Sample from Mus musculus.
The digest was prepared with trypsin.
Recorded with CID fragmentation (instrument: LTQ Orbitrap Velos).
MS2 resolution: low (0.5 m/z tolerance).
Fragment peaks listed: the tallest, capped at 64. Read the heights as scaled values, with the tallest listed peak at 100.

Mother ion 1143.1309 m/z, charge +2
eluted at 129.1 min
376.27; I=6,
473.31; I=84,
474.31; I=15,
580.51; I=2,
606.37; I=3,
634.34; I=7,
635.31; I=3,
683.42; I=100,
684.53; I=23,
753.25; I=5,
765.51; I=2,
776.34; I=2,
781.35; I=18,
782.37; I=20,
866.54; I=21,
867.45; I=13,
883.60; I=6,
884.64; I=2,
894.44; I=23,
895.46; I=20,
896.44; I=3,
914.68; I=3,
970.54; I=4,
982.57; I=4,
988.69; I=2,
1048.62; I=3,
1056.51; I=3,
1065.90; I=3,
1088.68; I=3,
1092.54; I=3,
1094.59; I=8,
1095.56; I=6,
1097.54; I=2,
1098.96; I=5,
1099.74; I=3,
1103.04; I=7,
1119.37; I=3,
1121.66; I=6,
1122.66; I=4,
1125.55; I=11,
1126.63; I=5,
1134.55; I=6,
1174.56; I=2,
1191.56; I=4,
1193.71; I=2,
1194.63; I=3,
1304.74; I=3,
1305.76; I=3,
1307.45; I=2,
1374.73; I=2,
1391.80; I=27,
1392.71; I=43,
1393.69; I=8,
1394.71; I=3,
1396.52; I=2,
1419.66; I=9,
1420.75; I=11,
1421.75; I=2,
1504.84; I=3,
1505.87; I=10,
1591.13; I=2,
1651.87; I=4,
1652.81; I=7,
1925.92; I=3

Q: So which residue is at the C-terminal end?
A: Lysine [K].

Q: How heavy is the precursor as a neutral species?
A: The neutral mass is 2284.247 Da, from (m/z − 1.00728) × 2.

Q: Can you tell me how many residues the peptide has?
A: 16 residues long.

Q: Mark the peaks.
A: 376.27 (y1), 765.51 (y5), 866.54 (y6), 1094.59 (y8), 1193.71 (y9), 1391.80 (y11), 1504.84 (y12), 1651.87 (y13), 634.34 (b3), 781.35 (b4), 894.44 (b5), 1092.54 (b7), 1191.56 (b8), 1304.74 (b9), 1419.66 (b10), 1374.73 (y11-17), 1174.56 (b8-17), 606.37 (a3), 635.31 (b3 iso1), 867.45 (y6 iso1), 1095.56 (y8 iso1)

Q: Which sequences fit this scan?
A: (tmt)-MSWFLPTVLDTGQGFK(tmt) (99%)